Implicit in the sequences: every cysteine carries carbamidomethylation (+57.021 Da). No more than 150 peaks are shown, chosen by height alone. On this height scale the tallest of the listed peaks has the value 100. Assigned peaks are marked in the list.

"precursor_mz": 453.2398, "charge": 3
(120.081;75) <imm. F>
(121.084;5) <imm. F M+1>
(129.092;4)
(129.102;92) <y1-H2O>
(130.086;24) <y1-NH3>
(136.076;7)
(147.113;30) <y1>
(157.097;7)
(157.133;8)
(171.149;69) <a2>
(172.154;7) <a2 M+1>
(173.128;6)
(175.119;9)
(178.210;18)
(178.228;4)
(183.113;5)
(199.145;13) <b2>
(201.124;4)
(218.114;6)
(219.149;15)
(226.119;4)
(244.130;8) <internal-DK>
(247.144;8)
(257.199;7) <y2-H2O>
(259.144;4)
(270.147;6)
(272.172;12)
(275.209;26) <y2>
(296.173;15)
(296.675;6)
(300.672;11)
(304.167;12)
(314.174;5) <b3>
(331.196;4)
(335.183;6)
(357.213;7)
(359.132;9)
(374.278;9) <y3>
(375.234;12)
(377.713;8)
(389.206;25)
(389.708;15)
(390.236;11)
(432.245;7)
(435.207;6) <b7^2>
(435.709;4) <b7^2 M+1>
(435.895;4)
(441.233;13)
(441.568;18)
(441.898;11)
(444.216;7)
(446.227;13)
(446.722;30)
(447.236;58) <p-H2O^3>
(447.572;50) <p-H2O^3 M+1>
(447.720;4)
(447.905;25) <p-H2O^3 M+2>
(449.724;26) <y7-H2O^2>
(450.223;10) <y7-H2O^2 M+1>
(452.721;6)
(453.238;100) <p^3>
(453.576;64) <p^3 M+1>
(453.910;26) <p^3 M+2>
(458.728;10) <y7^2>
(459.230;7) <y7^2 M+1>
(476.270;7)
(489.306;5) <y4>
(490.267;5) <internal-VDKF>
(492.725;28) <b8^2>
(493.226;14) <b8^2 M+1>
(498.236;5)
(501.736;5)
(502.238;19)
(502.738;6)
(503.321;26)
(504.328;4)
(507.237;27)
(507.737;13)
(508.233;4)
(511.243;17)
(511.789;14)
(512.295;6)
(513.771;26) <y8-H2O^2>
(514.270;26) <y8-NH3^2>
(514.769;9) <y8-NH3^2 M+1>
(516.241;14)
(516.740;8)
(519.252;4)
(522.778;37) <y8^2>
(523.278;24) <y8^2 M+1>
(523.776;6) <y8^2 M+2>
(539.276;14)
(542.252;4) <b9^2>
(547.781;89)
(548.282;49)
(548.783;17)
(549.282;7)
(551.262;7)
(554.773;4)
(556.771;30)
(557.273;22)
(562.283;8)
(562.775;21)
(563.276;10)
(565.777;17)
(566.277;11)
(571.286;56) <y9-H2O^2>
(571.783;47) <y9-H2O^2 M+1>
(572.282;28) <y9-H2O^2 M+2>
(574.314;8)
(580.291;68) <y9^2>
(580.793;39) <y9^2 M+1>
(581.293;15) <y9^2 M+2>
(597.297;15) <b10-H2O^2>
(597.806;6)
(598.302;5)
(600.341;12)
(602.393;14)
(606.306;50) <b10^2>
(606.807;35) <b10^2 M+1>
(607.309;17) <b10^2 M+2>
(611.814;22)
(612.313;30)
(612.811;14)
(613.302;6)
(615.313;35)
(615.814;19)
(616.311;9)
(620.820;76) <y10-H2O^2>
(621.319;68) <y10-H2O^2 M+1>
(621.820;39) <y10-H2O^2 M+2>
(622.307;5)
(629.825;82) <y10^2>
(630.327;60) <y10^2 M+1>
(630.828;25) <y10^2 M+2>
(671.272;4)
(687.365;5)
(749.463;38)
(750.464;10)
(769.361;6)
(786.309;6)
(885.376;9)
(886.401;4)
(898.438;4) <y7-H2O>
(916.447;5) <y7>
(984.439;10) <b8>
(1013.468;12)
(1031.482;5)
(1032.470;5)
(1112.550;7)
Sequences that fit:
- VVDKFLEDVKK + a calcium ion in place of two protons (+37.947 Da) (site open) (90%)

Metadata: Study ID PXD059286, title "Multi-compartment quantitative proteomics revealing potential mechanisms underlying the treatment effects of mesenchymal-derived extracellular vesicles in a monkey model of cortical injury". Sampled organism(s): Macaca mulatta. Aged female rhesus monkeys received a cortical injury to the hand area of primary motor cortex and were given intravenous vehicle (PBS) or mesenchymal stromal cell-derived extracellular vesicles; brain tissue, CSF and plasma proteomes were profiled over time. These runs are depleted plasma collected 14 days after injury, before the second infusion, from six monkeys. Recorded for this sample: material: depleted plasma; health: cortical injury of primary motor cortex; time: 14 days after injury (before second infusion). The peptides result from digestion with trypsin. Instrument and fragmentation method: Orbitrap Fusion Lumos, HCD.